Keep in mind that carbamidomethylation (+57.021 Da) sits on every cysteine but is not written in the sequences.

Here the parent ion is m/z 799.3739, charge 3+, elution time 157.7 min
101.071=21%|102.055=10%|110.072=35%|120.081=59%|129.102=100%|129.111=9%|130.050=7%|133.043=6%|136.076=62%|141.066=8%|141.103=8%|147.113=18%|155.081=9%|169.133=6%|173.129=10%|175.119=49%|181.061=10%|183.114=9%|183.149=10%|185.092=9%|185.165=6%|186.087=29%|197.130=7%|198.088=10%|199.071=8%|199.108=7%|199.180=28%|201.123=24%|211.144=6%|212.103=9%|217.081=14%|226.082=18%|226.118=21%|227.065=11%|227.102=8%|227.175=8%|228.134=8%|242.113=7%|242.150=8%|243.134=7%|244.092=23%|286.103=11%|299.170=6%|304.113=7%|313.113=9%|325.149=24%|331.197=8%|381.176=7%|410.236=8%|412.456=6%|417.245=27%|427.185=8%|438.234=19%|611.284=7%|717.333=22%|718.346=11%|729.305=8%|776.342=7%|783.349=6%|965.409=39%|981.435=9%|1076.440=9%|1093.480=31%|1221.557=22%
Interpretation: QDSLSSEVDTLKQSCWDLER
Estimated probability: 90%
Modified residues: only the fixed ones
Elemental formula: C99H158N28O39S
Calculated monoisotopic mass: 2395.0962 Da
Error: +1.5 ppm
Intensity explained: 32%
Protein match: Golgin subfamily A member 3 (GOLGA3, Q08378)
Residues: 463-482
Protein's organism: Homo sapiens
Measured neutral mass: 2395.100 Da
Residues the ladder does not order: Q1-D2, S3-L11, S14-C15, W16-D17, L18-E19
Assigned peaks:
101.071=21% a1|102.055=10% immonium E|110.072=35% none|120.081=59% none|129.102=100% none|129.111=9% none|130.050=7% none|133.043=6% immonium C(cam)|136.076=62% none|141.066=8% none|141.103=8% none|147.113=18% none|155.081=9% none|169.133=6% none|173.129=10% none|175.119=49% y1|181.061=10% none|183.114=9% none|183.149=10% none|185.092=9% none|185.165=6% none|186.087=29% none|197.130=7% none|198.088=10% none|199.071=8% none|199.108=7% none|199.180=28% none|201.123=24% none|211.144=6% none|212.103=9% none|217.081=14% none|226.082=18% b2-H2O|226.118=21% none|227.065=11% b2-NH3|227.102=8% none|227.175=8% none|228.134=8% none|242.113=7% none|242.150=8% none|243.134=7% none|244.092=23% b2|286.103=11% internal-SSE-H2O|299.170=6% none|304.113=7% internal-SSE|313.113=9% b3-H2O|325.149=24% none|331.197=8% none|381.176=7% none|410.236=8% none|412.456=6% none|417.245=27% y3|427.185=8% b4-NH3|438.234=19% none|611.284=7% y9++|717.333=22% none|718.346=11% y5|729.305=8% b7-H2O|776.342=7% none|783.349=6% none|965.409=39% y7|981.435=9% b17-H2O++|1076.440=9% y8-NH3|1093.480=31% y8|1221.557=22% y9

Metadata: The sample material stems from Homo sapiens. Conditions of this sample: material: fibroblast cells; treatment: interleukin 1-beta; extract: nuclear protein fraction; method: data-dependent LC-MS/MS, Q Exactive, label-free. Proteins were digested with trypsin. The experiment used HCD for fragmentation.